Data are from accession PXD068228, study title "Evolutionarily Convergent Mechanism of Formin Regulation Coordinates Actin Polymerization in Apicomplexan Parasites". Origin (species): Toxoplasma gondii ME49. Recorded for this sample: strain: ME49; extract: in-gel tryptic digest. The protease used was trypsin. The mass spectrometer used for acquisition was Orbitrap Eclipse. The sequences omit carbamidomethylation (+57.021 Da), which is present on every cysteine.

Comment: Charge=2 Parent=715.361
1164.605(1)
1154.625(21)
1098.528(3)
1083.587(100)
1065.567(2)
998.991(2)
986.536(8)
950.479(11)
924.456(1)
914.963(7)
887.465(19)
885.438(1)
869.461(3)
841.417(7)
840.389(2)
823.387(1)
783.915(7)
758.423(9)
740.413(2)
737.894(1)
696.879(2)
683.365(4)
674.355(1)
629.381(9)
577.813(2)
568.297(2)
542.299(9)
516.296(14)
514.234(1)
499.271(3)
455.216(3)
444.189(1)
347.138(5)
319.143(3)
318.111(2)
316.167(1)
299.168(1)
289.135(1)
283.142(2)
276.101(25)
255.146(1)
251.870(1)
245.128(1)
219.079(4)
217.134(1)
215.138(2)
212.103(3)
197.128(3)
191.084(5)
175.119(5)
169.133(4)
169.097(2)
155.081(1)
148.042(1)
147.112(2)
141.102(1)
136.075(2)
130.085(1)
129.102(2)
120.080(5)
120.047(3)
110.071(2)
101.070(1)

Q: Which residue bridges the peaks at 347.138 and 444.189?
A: gap=97.051; residue=proline (P); residue mass=97.053

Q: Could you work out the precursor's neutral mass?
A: Neutral mass = 2 × (m/z − 1.00728) = 1428.707 Da.

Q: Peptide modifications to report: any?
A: The answer is yes: oxidation on M3.

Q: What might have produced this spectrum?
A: {"GAM(ox)APVEELPIMR": "very high, 99%"}

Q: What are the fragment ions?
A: {"101.070": "a2", "141.102": "int(AP-CO)", "169.097": "int(AP)", "169.133": "int(PV-CO)", "175.119": "y1", "191.084": "int(AM(ox)-CO)", "197.128": "int(PV)", "212.103": "b3-CH4SO", "219.079": "int(AM(ox))", "276.101": "b3", "283.142": "b4-CH4SO", "289.135": "y2-NH3", "319.143": "a4", "347.138": "b4", "444.189": "b5", "455.216": "int(PVEE)", "499.271": "y4-NH3", "516.296": "y4", "542.299": "y9++", "568.297": "int(PVEEL)", "577.813": "y10++", "629.381": "y5", "683.365": "p-CH4SO++", "740.413": "y6-H2O", "758.423": "y6", "869.461": "y7-H2O", "887.465": "y7", "986.536": "y8", "1065.567": "y9-H2O", "1083.587": "y9", "1154.625": "y10"}

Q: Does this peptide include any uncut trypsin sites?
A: No site was missed.

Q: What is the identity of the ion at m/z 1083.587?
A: The signal at m/z 1083.587 corresponds to y9, namely the last 9 residues (PVEELPIMR), charge 1+.